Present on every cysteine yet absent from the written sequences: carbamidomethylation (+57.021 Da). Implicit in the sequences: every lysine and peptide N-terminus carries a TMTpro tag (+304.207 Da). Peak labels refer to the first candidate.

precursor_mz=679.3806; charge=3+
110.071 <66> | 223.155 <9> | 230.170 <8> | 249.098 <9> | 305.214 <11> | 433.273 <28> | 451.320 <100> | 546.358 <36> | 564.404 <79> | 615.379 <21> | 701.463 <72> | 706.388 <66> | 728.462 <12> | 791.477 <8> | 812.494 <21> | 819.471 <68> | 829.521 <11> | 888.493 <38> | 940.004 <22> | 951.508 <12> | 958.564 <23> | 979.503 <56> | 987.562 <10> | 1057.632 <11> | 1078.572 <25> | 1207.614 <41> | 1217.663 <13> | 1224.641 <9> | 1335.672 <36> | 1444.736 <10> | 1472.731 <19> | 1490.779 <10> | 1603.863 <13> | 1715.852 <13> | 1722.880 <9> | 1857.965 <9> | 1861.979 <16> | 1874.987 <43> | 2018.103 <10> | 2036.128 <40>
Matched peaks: 451.320 y1 +K, 564.404 y2 +I, 701.463 y3 +H, 829.521 y4 +Q, 958.564 y5 +E, 1057.632 y6 +V, 1217.663 y7 +C, 1490.779 y9 +CL, 1603.863 y10 +L, 433.273 b1 +Q, 546.358 b2 +L, 706.388 b3 +C, 819.471 b4 +L, 979.503 b5 +C, 1078.572 b6 +V, 1207.614 b7 +E, 1335.672 b8 +Q, 1472.731 b9 +H, 812.494 y4-NH3, 791.477 a4, 951.508 a5, 1444.736 a9, 2036.128 prec, 110.071 imm(H), 305.214 tag ion
Possible identities:
1) QLCLCVEQHIK - high, 99%
Molecular formula: C76[13C]14H152N20[15N]4O24S2
Theoretical neutral mass: 2035.1204 Da
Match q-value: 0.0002
Source protein: Microtubule-actin cross-linking factor 1 (Macf1, D3ZHV2)
Residues: 773-783
Species: Rattus norvegicus
Measured neutral mass: 2035.120 Da
Order taken from the database: none

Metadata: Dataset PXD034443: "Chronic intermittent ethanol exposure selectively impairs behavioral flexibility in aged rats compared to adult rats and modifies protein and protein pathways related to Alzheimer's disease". The sample originates from Rattus norvegicus. Sample details: material: hippocampus; time: aged (70 weeks old at start); tmt mix: ethanol gavage and water gavage rats; fraction: 8. Enzyme used for proteolysis: trypsin. Analysis was carried out on Q Exactive HF.